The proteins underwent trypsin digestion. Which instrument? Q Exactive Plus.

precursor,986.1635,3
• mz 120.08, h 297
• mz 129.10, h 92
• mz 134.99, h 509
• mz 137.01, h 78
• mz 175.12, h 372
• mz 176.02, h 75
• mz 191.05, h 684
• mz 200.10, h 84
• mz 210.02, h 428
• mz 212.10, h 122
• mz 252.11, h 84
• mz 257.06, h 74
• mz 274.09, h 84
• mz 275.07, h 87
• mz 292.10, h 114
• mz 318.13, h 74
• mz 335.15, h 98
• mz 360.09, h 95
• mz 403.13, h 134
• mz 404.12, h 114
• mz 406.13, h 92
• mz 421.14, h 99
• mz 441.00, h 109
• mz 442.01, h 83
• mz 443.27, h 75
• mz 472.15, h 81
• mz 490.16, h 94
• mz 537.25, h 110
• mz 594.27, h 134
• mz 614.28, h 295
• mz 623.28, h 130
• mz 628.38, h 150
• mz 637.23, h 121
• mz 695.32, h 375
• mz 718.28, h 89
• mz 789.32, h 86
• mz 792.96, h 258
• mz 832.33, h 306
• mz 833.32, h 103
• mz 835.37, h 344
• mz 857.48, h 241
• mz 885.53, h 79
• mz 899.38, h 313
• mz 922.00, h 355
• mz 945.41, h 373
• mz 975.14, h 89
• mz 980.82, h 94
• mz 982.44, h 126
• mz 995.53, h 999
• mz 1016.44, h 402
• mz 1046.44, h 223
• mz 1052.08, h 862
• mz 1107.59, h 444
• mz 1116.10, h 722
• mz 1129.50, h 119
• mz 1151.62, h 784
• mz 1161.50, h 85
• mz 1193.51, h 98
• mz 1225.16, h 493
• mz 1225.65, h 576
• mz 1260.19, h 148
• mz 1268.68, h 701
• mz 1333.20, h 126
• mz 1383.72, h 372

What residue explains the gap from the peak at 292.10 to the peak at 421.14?
Observed difference: 129.04. Matching residue: glutamate (E). Residue mass: 129.04.

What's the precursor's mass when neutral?
(m/z − 1.00728) × 3 = 2955.469 Da.

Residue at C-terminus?
The residue is arginine (R).

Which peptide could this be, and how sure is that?
(carb)-M(ox)TESFAQLFEESLKEIETRPGSIVR, probability 0.90

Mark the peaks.
120.08 -> imm. F | 175.12 -> y1 | 191.05 -> b1 | 200.10 -> internal AQ | 274.09 -> b2-H2O | 292.10 -> b2 | 318.13 -> internal TES | 403.13 -> b3-H2O | 421.14 -> b3 | 443.27 -> y8 2+ | 490.16 -> b4-H2O | 628.38 -> y6 | 637.23 -> b5-H2O | 792.96 -> y14 2+ | 857.48 -> y15 2+ | 885.53 -> y8 | 922.00 -> y16 2+ | 995.53 -> y17 2+ | 1052.08 -> y18 2+ | 1107.59 -> y19-NH3 2+ | 1116.10 -> y19 2+ | 1151.62 -> y20 2+ | 1225.16 -> y21 2+ | 1268.68 -> y22 2+ | 1333.20 -> y23 2+ | 1383.72 -> y24 2+

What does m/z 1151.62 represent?
m/z 1151.62 is identified as y20 2+, representing the last 20 residues (AQLFEESLKEIETRPGSIVR), charge 2+.